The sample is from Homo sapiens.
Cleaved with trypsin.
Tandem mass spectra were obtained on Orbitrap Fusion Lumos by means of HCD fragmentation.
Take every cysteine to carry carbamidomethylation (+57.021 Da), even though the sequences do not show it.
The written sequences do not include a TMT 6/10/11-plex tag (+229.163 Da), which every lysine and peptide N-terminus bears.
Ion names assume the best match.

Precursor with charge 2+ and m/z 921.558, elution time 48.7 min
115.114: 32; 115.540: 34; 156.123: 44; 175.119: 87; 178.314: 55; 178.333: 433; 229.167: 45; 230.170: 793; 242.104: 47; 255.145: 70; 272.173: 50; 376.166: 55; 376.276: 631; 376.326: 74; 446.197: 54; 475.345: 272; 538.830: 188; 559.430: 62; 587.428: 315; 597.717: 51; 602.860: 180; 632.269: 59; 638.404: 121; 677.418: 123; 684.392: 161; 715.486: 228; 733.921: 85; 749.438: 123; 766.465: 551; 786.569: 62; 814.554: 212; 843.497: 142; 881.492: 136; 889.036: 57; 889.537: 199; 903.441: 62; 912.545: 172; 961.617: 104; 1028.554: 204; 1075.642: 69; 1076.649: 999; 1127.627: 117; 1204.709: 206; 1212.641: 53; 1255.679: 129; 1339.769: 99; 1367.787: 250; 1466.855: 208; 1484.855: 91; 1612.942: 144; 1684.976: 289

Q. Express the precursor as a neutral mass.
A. It comes to 1841.101 Da, via (m/z − 1.00728) × 2.

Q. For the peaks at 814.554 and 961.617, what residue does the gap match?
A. Difference 147.063, in line with phenylalanine (F) (residue mass 147.068).

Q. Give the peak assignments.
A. 230.17 = whole tag, 376.28 = y1+, 475.35 = y2+, 538.83 = b5++, 559.43 = a1+, 587.43 = b1+, 602.86 = b6++, 638.40 = y3+, 684.39 = b7++, 715.49 = b2+, 733.92 = b8++, 749.44 = y4-NH3+, 766.47 = y4+, 786.57 = a3+, 814.55 = b3+, 881.49 = y5+, 912.55 = precursor-H2O++, 961.62 = b4+, 1028.55 = y6+, 1076.65 = b5+, 1127.63 = y7+, 1204.71 = b6+, 1255.68 = y8+, 1339.77 = a7+, 1367.79 = b7+, 1466.86 = b8+

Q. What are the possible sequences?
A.
1. KQVFDQYVK 0.99

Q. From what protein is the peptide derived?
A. Transcription elongation regulator 1 (TCERG1, O14776), residues 703 to 711.

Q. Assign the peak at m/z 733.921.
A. You are looking at b8++ at m/z 733.921, which corresponds to the first 8 residues (KQVFDQYV), charge 2+.